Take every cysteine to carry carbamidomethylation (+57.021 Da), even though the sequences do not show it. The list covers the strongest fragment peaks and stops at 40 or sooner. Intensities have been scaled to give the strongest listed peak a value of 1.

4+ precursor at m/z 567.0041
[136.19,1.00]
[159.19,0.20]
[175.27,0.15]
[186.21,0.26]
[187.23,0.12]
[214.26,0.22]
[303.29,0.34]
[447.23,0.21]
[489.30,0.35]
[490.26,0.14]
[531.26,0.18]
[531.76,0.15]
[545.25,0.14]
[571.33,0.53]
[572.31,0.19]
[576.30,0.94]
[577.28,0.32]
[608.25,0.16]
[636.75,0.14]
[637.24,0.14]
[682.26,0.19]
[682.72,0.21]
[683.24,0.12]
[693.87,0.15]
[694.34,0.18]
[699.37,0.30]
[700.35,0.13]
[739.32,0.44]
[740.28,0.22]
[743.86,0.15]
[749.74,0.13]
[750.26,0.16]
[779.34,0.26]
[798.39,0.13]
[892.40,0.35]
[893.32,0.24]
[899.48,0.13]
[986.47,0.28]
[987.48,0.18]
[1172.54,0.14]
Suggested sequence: DM(ox)VHISHGPVGCGYYSWAGR, 90%
Monoisotopic mass: 2263.9891 Da | Bonds covered: 9 of 19 | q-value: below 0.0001 | Protein match: Nitrogenase protein alpha chain (nifD, O84929) | Neutral mass: 2263.987 Da
Fragment annotation: 136.19 -> imm(Y), 159.19 -> imm(W), 175.27 -> y1, 303.29 -> y3, 447.23 -> b8++, 489.30 -> y4, 490.26 -> y4 iso1, 545.25 -> b10++, 576.30 -> y5, 577.28 -> y5 iso1, 682.72 -> b13++, 699.37 -> b6, 700.35 -> b6 iso1, 739.32 -> y6, 740.28 -> y6 iso1

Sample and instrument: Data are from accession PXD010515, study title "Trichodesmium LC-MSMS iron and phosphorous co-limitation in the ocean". Taxonomy: Trichodesmium erythraeum IMS101. Conditions of this sample: strain: IMS101. Digestion protease: trypsin. MS used: Orbitrap Fusion. Fragment tolerance: 0.5 m/z.